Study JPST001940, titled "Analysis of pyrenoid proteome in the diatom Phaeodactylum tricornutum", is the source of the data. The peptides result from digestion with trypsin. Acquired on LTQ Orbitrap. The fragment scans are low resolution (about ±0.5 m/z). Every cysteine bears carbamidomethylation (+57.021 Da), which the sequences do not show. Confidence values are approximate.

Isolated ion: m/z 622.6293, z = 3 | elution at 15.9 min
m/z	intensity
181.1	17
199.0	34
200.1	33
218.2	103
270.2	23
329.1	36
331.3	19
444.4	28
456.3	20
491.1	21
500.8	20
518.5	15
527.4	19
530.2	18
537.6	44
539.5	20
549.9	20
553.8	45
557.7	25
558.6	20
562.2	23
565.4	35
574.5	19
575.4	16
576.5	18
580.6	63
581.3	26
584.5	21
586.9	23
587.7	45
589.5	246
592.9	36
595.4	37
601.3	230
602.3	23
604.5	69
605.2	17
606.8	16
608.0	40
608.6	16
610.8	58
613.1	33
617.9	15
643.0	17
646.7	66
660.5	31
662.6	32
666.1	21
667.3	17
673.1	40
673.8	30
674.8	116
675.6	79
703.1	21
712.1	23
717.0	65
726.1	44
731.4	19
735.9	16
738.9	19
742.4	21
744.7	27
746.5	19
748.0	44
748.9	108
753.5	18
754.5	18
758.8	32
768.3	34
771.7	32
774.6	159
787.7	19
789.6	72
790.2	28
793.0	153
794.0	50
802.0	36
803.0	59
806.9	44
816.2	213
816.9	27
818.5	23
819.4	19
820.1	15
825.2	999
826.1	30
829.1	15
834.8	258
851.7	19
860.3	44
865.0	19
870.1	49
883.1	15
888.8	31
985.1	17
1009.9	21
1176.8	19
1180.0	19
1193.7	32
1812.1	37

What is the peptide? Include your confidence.
TPGDFGWTLM[Oxidation]APKDDAK
Estimated confidence: very high
Not ruled out: n/a

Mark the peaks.
m/z 825.2: b15++
m/z 834.8: y15++
m/z 816.2: b15-H2O++
m/z 674.8: y12++
m/z 218.2: y2+
m/z 646.7: y11++
m/z 860.3: b16++
m/z 199.0: b2+
m/z 1193.7: b11+

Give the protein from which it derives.
Protein fucoxanthin chlorophyll a/c protein (Lhcr14, B7G503), residues 146 to 162.

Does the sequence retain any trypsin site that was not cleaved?
The count is 1, after K13.